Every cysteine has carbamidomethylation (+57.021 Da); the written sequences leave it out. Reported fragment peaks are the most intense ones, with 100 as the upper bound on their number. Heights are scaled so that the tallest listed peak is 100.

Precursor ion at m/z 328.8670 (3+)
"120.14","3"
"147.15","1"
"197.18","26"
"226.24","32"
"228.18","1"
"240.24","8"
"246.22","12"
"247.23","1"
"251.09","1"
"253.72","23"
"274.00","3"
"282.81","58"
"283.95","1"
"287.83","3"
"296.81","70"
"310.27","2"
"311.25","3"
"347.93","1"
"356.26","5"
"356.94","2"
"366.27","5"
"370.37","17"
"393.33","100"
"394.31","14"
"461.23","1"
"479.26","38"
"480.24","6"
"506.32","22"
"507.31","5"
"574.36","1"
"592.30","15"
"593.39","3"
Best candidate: GPLPINFVK 99%
Formula: C48H77N11O11; Monoisotopic mass: 983.5804 Da; Precursor mass error: -1.2 ppm; Explained intensity: 56%; Backbone bonds with an ion: 2 of 8; Source protein: THAP-type domain-containing protein (A0A8W8NG54); Organism: Magallana gigas; Neutral mass: 983.579 Da; Stretches of unproven order: G1-N6, V8-K9
Annotation: y2 at 246.22 | y3 at 393.33 | y3++ at 197.18 | b6 at 592.30 | b6++ at 296.81 | b7++ at 370.37 | b6-H2O++ at 287.83 | a3 at 240.24 | immonium F at 120.14 | y3 isotope at 394.31 | b6 isotope at 593.39

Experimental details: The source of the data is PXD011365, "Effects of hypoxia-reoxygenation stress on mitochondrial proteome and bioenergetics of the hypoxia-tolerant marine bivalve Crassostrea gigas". This one is from Magallana gigas. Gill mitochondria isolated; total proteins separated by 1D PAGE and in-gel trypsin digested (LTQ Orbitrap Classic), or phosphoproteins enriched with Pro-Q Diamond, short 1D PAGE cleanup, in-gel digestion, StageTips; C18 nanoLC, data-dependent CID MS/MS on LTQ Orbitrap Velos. Enzyme used for proteolysis: trypsin. MS2 resolution: low (0.5 m/z tolerance).